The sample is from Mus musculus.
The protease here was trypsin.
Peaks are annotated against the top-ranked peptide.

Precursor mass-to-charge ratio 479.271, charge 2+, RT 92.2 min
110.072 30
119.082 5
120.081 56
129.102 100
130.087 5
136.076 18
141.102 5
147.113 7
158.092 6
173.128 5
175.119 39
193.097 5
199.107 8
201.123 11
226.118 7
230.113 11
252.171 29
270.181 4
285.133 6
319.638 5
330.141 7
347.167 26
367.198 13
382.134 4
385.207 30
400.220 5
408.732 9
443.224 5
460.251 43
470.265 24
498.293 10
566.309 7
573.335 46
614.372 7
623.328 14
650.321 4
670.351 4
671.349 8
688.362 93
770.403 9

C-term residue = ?
It is arginine (R).

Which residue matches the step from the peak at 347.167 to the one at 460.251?
The step is 113.084; leucine or isoleucine (L/I) has residue mass 113.084 and matches it.

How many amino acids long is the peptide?
8 residues long.

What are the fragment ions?
175.119  y_1
347.167  y_3
460.251  y_4
573.335  y_5
688.362  y_6
408.732  y_7^2
270.181  b_2
385.207  b_3
498.293  b_4
158.092  y_1-NH3
330.141  y_3-NH3
443.224  y_4-NH3
670.351  y_6-H2O
400.220  y_7-NH3^2
252.171  b_2-H2O
367.198  b_3-H2O
470.265  precursor-H2O^2

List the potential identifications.
1) [Formyl]-IKDILGDR (prob. 0.90)

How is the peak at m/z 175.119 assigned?
You are looking at y_1 at m/z 175.119, which corresponds to the last residue (R), charge 1+.